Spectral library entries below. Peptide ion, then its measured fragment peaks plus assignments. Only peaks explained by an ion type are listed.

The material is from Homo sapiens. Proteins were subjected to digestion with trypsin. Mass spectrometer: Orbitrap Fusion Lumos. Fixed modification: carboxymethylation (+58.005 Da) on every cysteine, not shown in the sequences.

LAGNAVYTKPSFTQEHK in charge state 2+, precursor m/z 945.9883
110.071 7 immonium H
129.102 8 y1-H2O
157.132 6 a2
185.128 6 b2
243.108 11 int AGN
266.160 7 y2-H2O
284.170 20 y2
314.144 13 int AGNA
339.166 6 b4-NH3
342.176 6 int GNAV
356.189 5 b4
396.188 9 y3-NH3
399.233 10 a5
410.204 11 b5-NH3
413.212 14 y3
427.229 23 b5
498.302 7 a6
509.269 10 b6-NH3
526.298 16 b6
541.268 5 y4
642.317 6 y5
672.325 6 b7-NH3
683.348 4 y11^2
689.359 5 b7
732.878 8 y12^2
773.383 5 b8-NH3
853.916 5 y15^2
872.938 5 b16^2
936.983 14 prec-H2O^2
937.481 23 prec-NH3^2
955.463 16 y8-H2O
973.472 100 y8
1083.542 6 y9-H2O
1101.562 25 y9
1202.620 32 y10
1347.667 10 y11-H2O
1365.677 60 y11
1464.748 17 y12
1607.815 6 b15
1608.805 8 b15 M+1
Est. probability: 99%

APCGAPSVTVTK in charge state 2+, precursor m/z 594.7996
129.102 5 y1-H2O
141.102 24 a2
147.113 6 y1
169.097 21 b2
219.042 5 int CG
230.148 2 y2-H2O
231.080 5 int PC-CO
248.160 11 y2
259.075 10 int PC
290.079 6 int CGA
302.117 3 a3
312.101 4 b3-H2O
316.097 5 int PCG
330.110 13 b3
347.227 4 y3
359.135 3 a4
366.219 6 y7^2
385.205 2 int PSVT
387.132 20 b4
430.173 15 a5
448.275 6 y4
458.168 26 b5
510.757 3 y10^2
550.278 4 y11-H2O^2
559.280 100 y11^2
585.790 4 prec-H2O^2
634.376 3 y6
731.428 85 y7
741.322 2 b8
802.467 9 y8
842.375 3 b9
859.487 38 y9
941.436 3 b10
1002.487 3 y10-H2O
1020.501 64 y10
1042.482 2 b11
1117.557 3 y11
Est. probability: 99%

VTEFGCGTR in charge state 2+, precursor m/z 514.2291
102.054 5 immonium E
120.080 6 immonium F
173.128 46 a2
175.118 22 y1
183.112 28 b2-H2O
201.123 33 b2
203.102 12 int TE-CO
231.097 13 int TE
312.156 20 b3-H2O
316.166 7 y3-NH3
333.188 15 y3
494.199 11 y4
505.218 7 prec-H2O^2
551.222 44 y5
698.291 88 y6
809.330 7 y7-H2O
827.330 100 y7
928.386 45 y8
Est. probability: 99%

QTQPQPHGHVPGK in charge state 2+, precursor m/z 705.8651
101.070 8 a1
129.102 8 y1-H2O
147.112 6 y1
202.117 4 a2
204.135 6 y2
226.118 12 int QP
230.112 8 b2
283.174 4 y3-H2O
301.186 100 y3
340.160 11 b3-H2O
358.171 3 b3
400.258 5 y4
497.236 5 b9-H2O^2
497.725 3 b9-NH3^2
527.281 14 y10^2
528.264 12 int PHGHV
577.298 4 y6-NH3
582.799 5 y11-NH3^2
594.332 4 y6
696.863 24 prec-H2O^2
828.445 19 y8
994.448 19 b9-NH3
1011.486 5 b9
1053.557 40 y10
1092.542 10 b10-H2O
1093.516 35 b10-NH3
1110.537 19 b10
Est. probability: 99%

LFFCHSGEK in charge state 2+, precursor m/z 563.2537
102.055 2 immonium E
110.071 5 immonium H
120.081 31 immonium F
129.102 9 y1-H2O
130.086 5 y1-NH3
147.113 7 y1
233.165 60 a2
261.159 21 b2
279.140 2 y5^2
299.079 2 int CH
333.176 3 y3
420.209 11 y4
433.178 22 y7^2
446.148 4 int FCH
506.712 26 y8^2
533.182 3 int FCHS
557.269 13 y5
700.269 2 y6-H2O
718.280 32 y6
847.340 7 y7-H2O
865.349 100 y7
979.393 3 b8
1012.410 27 y8
Est. probability: 99%

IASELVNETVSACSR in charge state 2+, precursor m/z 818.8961
157.133 9 a2
159.076 2 int AS
175.118 4 y1
185.128 14 b2
185.163 2 int LV-CO
213.159 2 int LV
217.081 12 int SE
243.134 6 int EL
254.149 5 b3-H2O
262.151 4 y2
270.108 6 int ASE-H2O
272.162 6 b3
288.118 10 int ASE
312.154 4 int SEL-H2O
330.165 17 int SEL
373.208 6 a4
383.191 14 b4-H2O
401.201 25 b4
423.165 8 y3
429.232 4 int SELV
486.292 9 a5
494.203 9 y4
496.276 7 b5-H2O
514.285 11 b5
581.234 30 y5
585.358 2 a6
595.343 4 b6-H2O
613.356 3 b6
680.300 17 y6
781.349 36 y7
809.890 3 prec-H2O^2
810.390 3 prec-NH3^2
856.450 2 b8
892.385 4 y8-H2O
910.391 27 y8
939.466 3 b9-H2O
1006.426 6 y9-H2O
1007.409 9 y9-NH3
1024.434 100 y9
1105.491 3 y10-H2O
1106.475 5 y10-NH3
1123.502 70 y10
1219.555 3 y11-NH3
1236.589 26 y11
1365.624 6 y12
1452.664 14 y13
1523.708 4 y14
Est. probability: 99%